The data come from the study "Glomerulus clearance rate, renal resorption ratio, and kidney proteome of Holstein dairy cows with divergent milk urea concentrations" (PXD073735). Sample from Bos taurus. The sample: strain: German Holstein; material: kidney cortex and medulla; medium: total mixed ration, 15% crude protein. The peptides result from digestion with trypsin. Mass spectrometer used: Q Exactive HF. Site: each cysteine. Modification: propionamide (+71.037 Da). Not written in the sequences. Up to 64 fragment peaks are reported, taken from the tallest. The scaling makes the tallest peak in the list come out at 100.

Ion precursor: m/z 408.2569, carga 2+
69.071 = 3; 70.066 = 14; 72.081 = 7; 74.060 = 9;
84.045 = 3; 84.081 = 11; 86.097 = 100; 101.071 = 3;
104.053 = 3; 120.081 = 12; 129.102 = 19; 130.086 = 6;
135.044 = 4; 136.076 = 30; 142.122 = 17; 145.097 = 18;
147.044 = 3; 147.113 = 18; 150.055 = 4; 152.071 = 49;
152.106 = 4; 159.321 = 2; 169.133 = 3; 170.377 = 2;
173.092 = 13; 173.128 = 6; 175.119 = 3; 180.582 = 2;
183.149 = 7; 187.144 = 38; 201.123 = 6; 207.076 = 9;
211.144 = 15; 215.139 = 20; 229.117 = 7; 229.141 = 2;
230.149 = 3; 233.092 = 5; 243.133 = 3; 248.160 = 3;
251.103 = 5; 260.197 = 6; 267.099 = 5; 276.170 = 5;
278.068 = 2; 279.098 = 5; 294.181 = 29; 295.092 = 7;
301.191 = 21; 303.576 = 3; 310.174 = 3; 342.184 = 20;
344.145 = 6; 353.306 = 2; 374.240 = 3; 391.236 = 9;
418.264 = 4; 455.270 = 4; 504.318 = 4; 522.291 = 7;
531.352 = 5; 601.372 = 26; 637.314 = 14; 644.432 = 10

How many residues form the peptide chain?
7 residues in total.

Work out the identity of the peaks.
y(1)+ = 147.113; y(2)+ = 260.197; y(3)+ = 391.236; y(4)+ = 504.318; y(5)+ = 601.372; y(5)++ = 301.191; b(2)+ = 215.139; y(1)-H2O+ = 129.102; y(1)-NH3+ = 130.086; b(3)-H2O+ = 294.181; a(2)+ = 187.144; PL-CO internal = 183.149; PL internal = 211.144; PLM internal = 342.184; PLMI internal = 455.270; immonium P = 70.066; immonium T = 74.060; immonium K-NH3 = 84.081; immonium L/I = 86.097; immonium M = 104.053

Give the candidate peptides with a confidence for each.
ITPLMIK
Reliability: good
Close rivals: -

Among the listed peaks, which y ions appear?
y1, y2, y3, y4 and y5.

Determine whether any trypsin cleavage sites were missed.
No.

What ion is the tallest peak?
m/z 86.097 represents immonium L/I, namely the immonium ion of leucine or isoleucine.